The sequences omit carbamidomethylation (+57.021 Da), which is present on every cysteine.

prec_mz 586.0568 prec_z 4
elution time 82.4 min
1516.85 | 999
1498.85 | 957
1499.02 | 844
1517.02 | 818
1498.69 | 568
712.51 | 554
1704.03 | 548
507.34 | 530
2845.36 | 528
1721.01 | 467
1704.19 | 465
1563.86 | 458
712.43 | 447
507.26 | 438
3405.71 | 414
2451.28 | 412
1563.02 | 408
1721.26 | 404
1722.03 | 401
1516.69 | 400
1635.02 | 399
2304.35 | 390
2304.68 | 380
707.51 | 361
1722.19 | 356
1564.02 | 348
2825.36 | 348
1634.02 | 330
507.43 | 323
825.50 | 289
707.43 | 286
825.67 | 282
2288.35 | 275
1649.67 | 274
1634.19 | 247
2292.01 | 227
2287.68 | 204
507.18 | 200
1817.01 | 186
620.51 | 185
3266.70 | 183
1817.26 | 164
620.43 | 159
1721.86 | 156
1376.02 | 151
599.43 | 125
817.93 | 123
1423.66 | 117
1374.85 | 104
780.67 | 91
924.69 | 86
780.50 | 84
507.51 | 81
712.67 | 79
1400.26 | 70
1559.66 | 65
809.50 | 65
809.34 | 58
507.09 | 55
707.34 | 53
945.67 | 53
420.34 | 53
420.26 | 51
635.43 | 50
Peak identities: 420.34 -> y3, 507.34 -> y4, 620.51 -> y5, 707.51 -> y6, 1516.85 -> y14, 599.43 -> b5, 712.51 -> b6, 825.50 -> b7, 924.69 -> b8, 1563.86 -> b14, 1635.02 -> b15, 817.93 -> b15^2, 1374.85 -> b12-17, 1817.01 -> b17-18
Assignment: KENLNLIVCHLGN(deam)GASISCIK
Est. probability: 80%
Observed mass: 2340.198 Da

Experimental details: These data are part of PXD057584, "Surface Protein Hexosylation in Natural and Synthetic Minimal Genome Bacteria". Organisms in this study: Mycoplasmoides genitalium G37 and Mycoplasma mycoides subsp. capri str. GM12. Stationary-phase cells grown in SP4 with maltose, PBS-washed, osmotically lysed, membranes pelleted at 36,000 x g; Rapigest, reduction/alkylation, trypsin/Lys-C digest, C18 cleanup; nanoLC C18 on Orbitrap Velos Pro, top-18 CID DDA. Recorded for this sample: strain: JCVI-Syn3A; material: membrane-enriched cell fraction; genotype: synthetic minimal genome; medium: SP4 medium with 3 mg/mL maltose; time: stationary phase; extract: trypsin/Lys-C digest, C18 cleanup. Cleavage enzyme: trypsin. Note that the instrument was LTQ Orbitrap Velos Pro. Fragments were measured at unit resolution, so match them within 0.5 m/z.